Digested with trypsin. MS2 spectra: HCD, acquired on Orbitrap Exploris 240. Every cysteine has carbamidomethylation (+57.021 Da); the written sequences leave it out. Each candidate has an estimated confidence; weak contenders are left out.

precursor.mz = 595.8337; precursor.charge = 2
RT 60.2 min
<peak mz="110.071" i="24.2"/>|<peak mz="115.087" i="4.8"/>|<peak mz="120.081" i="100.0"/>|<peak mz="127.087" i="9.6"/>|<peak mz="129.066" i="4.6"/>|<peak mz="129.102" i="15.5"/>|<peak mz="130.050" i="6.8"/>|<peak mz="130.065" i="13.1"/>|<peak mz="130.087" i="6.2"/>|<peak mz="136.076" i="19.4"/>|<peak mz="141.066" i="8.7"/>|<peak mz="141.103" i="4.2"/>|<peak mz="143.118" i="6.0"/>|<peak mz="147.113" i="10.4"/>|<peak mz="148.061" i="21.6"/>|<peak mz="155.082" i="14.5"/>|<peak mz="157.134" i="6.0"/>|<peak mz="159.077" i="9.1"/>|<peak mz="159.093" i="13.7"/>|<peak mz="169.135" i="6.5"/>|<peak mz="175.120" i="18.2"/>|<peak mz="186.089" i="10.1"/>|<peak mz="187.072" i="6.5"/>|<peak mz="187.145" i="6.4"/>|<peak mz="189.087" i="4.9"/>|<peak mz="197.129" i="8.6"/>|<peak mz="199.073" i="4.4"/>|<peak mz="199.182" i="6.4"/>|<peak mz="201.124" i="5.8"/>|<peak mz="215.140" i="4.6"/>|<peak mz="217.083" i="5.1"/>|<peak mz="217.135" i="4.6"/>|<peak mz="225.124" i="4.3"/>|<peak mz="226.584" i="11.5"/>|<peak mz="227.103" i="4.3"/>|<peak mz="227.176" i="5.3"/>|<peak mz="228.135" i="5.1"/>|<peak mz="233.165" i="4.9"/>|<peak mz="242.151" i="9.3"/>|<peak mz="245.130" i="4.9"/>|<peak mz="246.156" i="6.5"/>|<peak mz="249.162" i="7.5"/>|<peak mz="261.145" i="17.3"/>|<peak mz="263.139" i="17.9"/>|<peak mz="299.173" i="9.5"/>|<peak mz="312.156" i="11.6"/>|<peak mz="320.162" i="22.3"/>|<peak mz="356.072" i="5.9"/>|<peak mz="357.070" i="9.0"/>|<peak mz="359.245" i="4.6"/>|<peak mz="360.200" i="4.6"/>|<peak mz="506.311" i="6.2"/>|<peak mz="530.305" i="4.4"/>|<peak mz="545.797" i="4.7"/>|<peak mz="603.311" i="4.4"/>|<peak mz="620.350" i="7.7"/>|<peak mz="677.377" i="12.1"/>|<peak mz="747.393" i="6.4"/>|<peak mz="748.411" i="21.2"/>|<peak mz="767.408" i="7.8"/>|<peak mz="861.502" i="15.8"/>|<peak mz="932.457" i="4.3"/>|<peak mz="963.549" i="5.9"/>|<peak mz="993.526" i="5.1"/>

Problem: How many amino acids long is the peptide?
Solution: It contains 11 residues.

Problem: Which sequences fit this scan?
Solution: DTILAFNLAGR, very high

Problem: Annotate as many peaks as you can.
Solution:
m/z 175.120: y1
m/z 530.305: y5
m/z 677.377: y6
m/z 748.411: y7
m/z 861.502: y8
m/z 217.083: b2
m/z 199.073: b2-H2O
m/z 312.156: b3-H2O
m/z 189.087: a2
m/z 242.151: int(LAG)
m/z 299.173: int(NLA)
m/z 120.081: imm F

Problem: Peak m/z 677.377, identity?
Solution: Identity of m/z 677.377: y6 - the last 6 residues (FNLAGR), charge 1+.

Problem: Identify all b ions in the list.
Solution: b2.

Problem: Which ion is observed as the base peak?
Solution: At m/z 120.081: imm F, corresponding to the immonium ion of phenylalanine.